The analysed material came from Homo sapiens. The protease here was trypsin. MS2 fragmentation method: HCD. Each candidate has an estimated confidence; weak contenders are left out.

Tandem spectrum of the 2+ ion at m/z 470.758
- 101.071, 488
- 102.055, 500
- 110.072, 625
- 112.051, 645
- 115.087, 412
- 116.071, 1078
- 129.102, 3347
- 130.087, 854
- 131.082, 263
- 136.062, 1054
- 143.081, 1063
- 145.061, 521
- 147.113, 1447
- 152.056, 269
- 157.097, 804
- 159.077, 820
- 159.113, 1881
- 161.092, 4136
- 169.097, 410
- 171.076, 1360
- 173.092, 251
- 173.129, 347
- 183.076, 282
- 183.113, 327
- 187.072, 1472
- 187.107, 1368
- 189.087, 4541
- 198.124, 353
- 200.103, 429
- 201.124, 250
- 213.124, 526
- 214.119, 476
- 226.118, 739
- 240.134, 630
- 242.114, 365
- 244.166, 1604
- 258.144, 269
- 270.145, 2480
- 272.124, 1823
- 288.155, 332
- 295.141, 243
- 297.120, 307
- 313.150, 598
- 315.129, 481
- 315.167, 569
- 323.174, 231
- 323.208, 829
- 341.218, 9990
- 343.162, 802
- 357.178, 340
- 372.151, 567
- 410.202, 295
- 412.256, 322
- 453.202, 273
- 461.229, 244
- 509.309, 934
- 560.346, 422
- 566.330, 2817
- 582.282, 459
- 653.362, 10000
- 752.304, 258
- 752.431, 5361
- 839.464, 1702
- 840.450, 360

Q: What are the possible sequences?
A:
1. TSVSGPAPPK, 99%

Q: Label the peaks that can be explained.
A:
y(1)-H2O	129.102
y(1)-NH3	130.087
int. SG	145.061
y(1)	147.113
int. SV-CO	159.113
a(2)	161.092
int. PA	169.097
b(2)-H2O	171.076
int. SV	187.107
b(2)	189.087
int. GPA	226.118
int. SGP	242.114
y(2)	244.166
b(3)-H2O	270.145
b(3)	288.155
int. SGPA	313.150
int. GPAP	323.174
y(3)-H2O	323.208
y(3)	341.218
b(4)-H2O	357.178
y(4)	412.256
y(5)	509.309
y(6)	566.330
y(7)	653.362
y(8)	752.431
y(9)	839.464

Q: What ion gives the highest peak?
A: m/z 653.362: y(7), the last 7 residues (SGPAPPK), charge 1+.

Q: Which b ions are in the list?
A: b2 and b3.

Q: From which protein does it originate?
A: Synapsin-1 (SYN1, P17600), residues 567 to 576.

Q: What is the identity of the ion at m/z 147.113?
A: Ion y(1) is the peak at m/z 147.113: the last residue (K), charge 1+.